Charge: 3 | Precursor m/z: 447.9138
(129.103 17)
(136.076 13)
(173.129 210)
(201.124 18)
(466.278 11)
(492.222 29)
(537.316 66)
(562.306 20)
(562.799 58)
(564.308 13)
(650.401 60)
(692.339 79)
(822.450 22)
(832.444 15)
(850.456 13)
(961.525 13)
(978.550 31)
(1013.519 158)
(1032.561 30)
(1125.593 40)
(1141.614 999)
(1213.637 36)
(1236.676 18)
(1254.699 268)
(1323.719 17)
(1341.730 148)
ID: SLYRGDIARYK
Probability: 99%
Calculated mass: 1340.7201 Da; Mass error: -0.4 ppm; Matched intensity: 87%; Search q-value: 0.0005; Source protein: Nuclear exosome regulator NRDE2 (NRDE2, Q9H7Z3); Precursor neutral mass: 1340.720 Da
Ion assignments:
* 466.278 = y3
* 537.316 = y4
* 650.401 = y5
* 822.450 = y7
* 978.550 = y8
* 1141.614 = y9
* 1254.699 = y10
* 201.124 = b2
* 692.339 = b6
* 1032.561 = b9
* 129.103 = y1-H2O
* 961.525 = y8-NH3
* 562.306 = y9-H2O 2+
* 562.799 = y9-NH3 2+
* 173.129 = a2
* 1341.730 = p
* 492.222 = internal YRGD
* 136.076 = Imm-Y

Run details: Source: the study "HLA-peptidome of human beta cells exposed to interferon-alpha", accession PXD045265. The biological source of the sample is Homo sapiens. Conditions of this sample: strain: ECN90 beta-cell line; material: pancreatic beta cells; treatment: interferon-alpha; fraction: odd HPLC fractions pool. No protease was added before measurement. Note that the instrument was Q Exactive HF.